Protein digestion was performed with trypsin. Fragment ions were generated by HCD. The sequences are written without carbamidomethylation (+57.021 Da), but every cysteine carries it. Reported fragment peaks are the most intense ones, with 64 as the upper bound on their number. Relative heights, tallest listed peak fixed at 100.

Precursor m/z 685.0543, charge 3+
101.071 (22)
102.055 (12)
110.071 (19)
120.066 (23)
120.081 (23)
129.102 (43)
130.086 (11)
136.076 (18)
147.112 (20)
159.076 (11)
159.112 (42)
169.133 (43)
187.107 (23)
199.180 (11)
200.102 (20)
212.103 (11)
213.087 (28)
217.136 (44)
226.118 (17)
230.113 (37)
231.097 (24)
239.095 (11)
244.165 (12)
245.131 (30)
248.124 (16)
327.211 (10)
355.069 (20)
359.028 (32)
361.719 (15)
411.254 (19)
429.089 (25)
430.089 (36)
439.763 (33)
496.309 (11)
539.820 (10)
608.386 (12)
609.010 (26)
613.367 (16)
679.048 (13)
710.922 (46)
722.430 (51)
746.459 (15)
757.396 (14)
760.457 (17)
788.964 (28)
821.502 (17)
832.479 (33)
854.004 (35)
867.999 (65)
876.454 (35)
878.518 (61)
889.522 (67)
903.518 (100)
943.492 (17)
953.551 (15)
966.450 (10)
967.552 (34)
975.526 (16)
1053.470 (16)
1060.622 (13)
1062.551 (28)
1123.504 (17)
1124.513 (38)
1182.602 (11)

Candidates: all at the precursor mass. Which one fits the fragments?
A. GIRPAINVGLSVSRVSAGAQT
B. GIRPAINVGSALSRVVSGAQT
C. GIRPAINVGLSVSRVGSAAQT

Option C: GIRPAINVGLSVSRVGSAAQT.

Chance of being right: 99%
Peak annotations:
101.071: imm Q
102.055: y1-18
120.066: y1
159.076: int(SA)
159.112: int(SV-28)
187.107: int(SV)
200.102: int(AQ)
230.113: y2-18
231.097: y2-17
248.124: y2
327.211: b3
361.719: b7^2+
411.254: b8^2+
439.763: b9^2+
496.309: b10^2+
539.820: b11^2+
608.386: b6
679.048: precursor-18^3+
710.922: b14^2+
722.430: b7
760.457: b15^2+
788.964: b16^2+
821.502: b8
832.479: b17^2+
867.999: b18^2+
876.454: y9
878.518: b9
903.518: b19^2+
967.552: b20^2+
975.526: y10
1060.622: b11-18
1062.551: y11